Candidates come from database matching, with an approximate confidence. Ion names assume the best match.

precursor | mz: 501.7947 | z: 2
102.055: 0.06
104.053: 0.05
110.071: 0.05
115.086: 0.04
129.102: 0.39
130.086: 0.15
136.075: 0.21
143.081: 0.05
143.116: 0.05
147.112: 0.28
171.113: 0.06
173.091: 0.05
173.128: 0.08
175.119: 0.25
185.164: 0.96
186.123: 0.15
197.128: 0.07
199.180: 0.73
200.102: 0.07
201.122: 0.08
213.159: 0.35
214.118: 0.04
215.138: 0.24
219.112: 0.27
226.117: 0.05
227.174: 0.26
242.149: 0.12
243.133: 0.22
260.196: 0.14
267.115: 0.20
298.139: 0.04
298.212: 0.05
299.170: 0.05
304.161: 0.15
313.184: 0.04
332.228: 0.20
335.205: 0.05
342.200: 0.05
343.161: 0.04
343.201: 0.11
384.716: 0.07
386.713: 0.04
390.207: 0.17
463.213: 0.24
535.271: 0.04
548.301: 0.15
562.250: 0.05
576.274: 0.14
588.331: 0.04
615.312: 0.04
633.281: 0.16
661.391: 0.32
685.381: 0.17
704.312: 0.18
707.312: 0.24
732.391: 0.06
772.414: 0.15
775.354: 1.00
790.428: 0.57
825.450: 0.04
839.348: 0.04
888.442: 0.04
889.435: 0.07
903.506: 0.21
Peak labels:
immonium E	102.055
y1-H2O	129.102
y1-NH3	130.086
y1	147.112
a2	185.164
b2	213.159
y3	332.228
b3	342.200
y7-H2O++	386.713
y5	548.301
y6	661.391
y7-H2O	772.414
y7	790.428
y8	903.506
Likeliest peptide: VLELTDGKK
Probability correct: 99%
Mods: none; Theoretical neutral mass: 1001.5757 Da; Mass error: -0.9 ppm; Share of listed intensity explained: 36%; Bond coverage: 6 of 8; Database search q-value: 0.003; Measured neutral mass: 1001.575 Da; Stretches of unproven order: T5-D6, G7-K8

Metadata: Protein cleavage by trypsin. Recorded on Q Exactive.